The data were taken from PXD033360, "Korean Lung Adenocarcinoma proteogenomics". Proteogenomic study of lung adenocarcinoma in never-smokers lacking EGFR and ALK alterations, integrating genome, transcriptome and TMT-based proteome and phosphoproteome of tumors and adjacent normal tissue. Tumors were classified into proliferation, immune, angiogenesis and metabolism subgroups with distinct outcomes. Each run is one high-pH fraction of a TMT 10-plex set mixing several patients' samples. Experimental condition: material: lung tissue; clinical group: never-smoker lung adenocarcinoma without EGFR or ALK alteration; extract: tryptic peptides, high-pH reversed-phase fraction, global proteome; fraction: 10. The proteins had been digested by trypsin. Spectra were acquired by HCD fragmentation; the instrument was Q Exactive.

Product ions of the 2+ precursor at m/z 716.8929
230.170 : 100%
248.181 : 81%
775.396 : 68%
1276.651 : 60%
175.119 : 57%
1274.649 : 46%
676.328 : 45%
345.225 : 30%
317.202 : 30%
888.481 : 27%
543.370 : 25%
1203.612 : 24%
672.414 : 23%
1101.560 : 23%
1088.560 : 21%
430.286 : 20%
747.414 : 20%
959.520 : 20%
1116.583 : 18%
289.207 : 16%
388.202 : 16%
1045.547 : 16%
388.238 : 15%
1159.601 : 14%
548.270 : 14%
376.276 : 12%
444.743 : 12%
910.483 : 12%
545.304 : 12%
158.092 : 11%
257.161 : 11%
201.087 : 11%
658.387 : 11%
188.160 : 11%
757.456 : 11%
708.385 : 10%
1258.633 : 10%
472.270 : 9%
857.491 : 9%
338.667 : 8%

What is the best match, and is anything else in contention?
[TMT6plex]-SAC[Carbamidomethyl]QVIAEAVR
Confidence: secure

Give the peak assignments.
175.12 = y1 | 345.23 = y3 | 545.30 = y5 | 658.39 = y6 | 757.46 = y7 | 1045.55 = y9 | 1116.58 = y10 | 317.20 = b1 | 388.24 = b2 | 548.27 = b3 | 676.33 = b4 | 775.40 = b5 | 888.48 = b6 | 959.52 = b7 | 1088.56 = b8 | 1159.60 = b9 | 158.09 = y1-NH3 | 257.16 = y2-NH3 | 289.21 = a1 | 708.39 = p-NH3²⁺ | 201.09 = AE internal | 230.17 = whole tag

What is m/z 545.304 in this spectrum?
The peak at m/z 545.304 is y5: the last 5 residues (AEAVR), charge 1+.

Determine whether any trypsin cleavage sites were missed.
Missed sites: 0.